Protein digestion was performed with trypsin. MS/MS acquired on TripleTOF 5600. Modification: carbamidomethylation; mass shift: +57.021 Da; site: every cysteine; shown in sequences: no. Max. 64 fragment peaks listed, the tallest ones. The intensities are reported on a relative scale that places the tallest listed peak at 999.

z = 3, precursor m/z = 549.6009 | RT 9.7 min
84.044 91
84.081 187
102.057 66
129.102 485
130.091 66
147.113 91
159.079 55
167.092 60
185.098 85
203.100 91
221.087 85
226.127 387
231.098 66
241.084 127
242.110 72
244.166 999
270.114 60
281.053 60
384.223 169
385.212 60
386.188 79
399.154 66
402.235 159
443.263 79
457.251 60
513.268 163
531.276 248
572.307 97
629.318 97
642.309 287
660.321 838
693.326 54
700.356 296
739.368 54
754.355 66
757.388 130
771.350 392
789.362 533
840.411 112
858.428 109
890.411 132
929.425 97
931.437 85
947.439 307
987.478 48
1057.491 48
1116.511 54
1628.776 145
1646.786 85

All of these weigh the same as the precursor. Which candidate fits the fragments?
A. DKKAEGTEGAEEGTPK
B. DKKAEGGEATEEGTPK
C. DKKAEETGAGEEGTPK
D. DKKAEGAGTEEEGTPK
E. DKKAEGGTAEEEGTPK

DKKAEGAGTEEEGTPK, option D.

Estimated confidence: very strong
Fragment ions:
y1 147.113
y2 244.166
y4 402.235
y5 531.276
y6 660.321
y7 789.362
y8 890.411
y9 947.439
b4 443.263
b5 572.307
b6 629.318
b7 700.356
b8 757.388
b9 858.428
b10 987.478
b11 1116.511
y1-H2O 129.102
y4-H2O 384.223
y4-NH3 385.212
y5-H2O 513.268
y6-H2O 642.309
y7-H2O 771.350
y9-H2O 929.425
y11-H2O 1057.491
b8-H2O 739.368
b9-H2O 840.411
b14-H2O++ 693.326
p 1646.786
TE internal 231.098
Imm-E-H2O 84.044
Imm-K-NH3 84.081